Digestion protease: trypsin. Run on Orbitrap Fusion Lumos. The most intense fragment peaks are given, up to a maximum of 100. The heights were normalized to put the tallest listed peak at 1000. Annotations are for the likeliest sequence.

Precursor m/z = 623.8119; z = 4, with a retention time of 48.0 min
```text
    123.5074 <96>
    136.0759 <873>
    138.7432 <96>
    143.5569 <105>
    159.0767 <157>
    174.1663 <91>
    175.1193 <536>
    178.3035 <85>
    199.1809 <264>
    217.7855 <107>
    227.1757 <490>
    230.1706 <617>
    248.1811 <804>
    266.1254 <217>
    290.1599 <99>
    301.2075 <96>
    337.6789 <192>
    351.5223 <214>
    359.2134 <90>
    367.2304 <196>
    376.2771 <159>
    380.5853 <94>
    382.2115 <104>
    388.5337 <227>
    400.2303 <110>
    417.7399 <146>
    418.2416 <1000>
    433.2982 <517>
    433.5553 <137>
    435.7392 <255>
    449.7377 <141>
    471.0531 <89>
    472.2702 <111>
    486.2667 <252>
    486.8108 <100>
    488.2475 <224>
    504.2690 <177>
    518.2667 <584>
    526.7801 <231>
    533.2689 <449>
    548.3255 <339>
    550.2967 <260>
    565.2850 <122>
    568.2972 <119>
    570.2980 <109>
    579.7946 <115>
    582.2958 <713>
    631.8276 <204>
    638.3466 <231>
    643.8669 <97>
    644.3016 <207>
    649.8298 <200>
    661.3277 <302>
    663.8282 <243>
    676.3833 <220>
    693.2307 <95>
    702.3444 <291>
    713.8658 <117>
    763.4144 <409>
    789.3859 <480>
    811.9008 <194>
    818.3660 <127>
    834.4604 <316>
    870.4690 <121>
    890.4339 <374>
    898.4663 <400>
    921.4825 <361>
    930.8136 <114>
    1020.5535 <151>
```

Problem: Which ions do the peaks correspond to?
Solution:
mz,ion
175.1193,y1
418.2416,y4
533.2689,y5
661.3277,y6
789.3859,y8
890.4339,y9
565.2850,b3
702.3444,b4
898.4663,b6
449.7377,b6^2+
518.2667,b7^2+
582.2958,b8^2+
388.5337,b8^3+
663.8282,b9^2+
400.2303,y4-H2O
644.3016,y6-NH3
638.3466,b4-CH4SO
870.4690,a6
159.0767,internal TG
266.1254,internal HQ
136.0759,imm Y
230.1706,intact tag

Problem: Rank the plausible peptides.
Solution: (tmt)-M(ox)TSHPVHQYYLTGAQDGSVR [99%]

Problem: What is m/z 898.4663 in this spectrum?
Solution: m/z 898.4663 is identified as b6, representing the first 6 residues (MTSHPV), charge 1+.

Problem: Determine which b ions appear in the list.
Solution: b3, b4, b6, b7, b8 and b9.

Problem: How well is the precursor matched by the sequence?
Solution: The mass error is +2.7 ppm, as the calculated m/z is 623.8102.

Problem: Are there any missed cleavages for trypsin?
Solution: It has none.